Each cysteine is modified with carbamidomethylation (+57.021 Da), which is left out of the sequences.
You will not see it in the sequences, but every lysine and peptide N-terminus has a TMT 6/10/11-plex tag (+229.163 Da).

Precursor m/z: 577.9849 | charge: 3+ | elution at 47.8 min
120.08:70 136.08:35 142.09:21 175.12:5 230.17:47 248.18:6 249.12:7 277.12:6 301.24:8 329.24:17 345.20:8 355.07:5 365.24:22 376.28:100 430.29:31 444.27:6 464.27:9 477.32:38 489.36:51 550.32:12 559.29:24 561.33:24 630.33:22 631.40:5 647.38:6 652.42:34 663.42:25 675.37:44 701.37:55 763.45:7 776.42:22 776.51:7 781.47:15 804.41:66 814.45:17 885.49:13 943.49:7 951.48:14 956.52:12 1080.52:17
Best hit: VTMNEFEYLK (0.99)
Formula: C74[13C]8H128N14[15N]2O22S; Calculated mass: 1730.9319 Da; Precursor mass error: +0.6 ppm; Intensity explained: 66%; Cleavages seen: 9 of 9; Protein's organism: Rattus norvegicus; Precursor neutral mass: 1730.933 Da; Residues whose order the peaks leave open: none
Peak identities:
  120.08 Imm-F
  136.08 Imm-Y
  230.17 tag ion
  249.12 internal EF-28
  277.12 internal EF
  301.24 a1
  329.24 b1
  376.28 y1
  430.29 b2
  489.36 y2
  561.33 b3
  647.38 a4
  652.42 y3
  675.37 b4
  763.45 y4-18
  776.42 a5
  781.47 y4
  804.41 b5
  951.48 b6
  1080.52 b7

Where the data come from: The sample originates from Rattus norvegicus. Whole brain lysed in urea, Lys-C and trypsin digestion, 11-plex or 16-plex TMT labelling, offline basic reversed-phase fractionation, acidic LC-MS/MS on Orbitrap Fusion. Conditions of this sample: material: whole brain. The enzyme used for digestion was trypsin. The measurements used Orbitrap Fusion as the mass spectrometer and HCD for fragmentation.